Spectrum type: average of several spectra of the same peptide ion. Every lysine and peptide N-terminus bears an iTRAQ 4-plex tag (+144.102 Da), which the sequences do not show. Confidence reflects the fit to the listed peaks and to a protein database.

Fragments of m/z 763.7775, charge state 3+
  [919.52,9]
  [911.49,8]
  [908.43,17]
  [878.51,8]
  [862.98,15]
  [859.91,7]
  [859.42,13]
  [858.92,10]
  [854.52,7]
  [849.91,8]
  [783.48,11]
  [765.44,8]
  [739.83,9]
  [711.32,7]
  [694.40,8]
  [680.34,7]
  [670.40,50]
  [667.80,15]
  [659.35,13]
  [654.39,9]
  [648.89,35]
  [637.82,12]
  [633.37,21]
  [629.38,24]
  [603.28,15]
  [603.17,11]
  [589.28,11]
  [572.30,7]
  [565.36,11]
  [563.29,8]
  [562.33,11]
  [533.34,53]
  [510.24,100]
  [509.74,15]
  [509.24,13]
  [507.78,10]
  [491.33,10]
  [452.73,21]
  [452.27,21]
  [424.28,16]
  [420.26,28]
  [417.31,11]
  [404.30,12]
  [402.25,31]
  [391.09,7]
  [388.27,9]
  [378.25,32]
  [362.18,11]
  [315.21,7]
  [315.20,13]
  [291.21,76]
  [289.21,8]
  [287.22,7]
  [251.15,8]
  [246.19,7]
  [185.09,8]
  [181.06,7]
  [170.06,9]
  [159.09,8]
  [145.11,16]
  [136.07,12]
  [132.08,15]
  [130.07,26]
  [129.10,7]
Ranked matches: {"GIHIEAIDKIEQYISK": "confident"}
Formula: C96[13C]9H173N24[15N]3O29
Theoretical neutral mass: 2288.3106 Da
Order not shown by the fragments: G1-I2, E11-Q12
Ions assigned: 136.07 [Imm-Y] | 145.11 [whole tag] | 287.22 [a2] | 291.21 [y1] | 315.21 [b2] | 378.25 [y2] | 424.28 [a3] | 452.27 [b3] | 491.33 [y3] | 565.36 [b4] | 633.37 [b9 2+] | 648.89 [y8 2+] | 654.39 [y4] | 694.40 [b5] | 765.44 [b6] | 862.98 [y12 2+] | 878.51 [b7] | 911.49 [y6] | 919.52 [y13 2+]

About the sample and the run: Sampled organism(s): Plasmodium falciparum. Spectra were acquired by HCD fragmentation.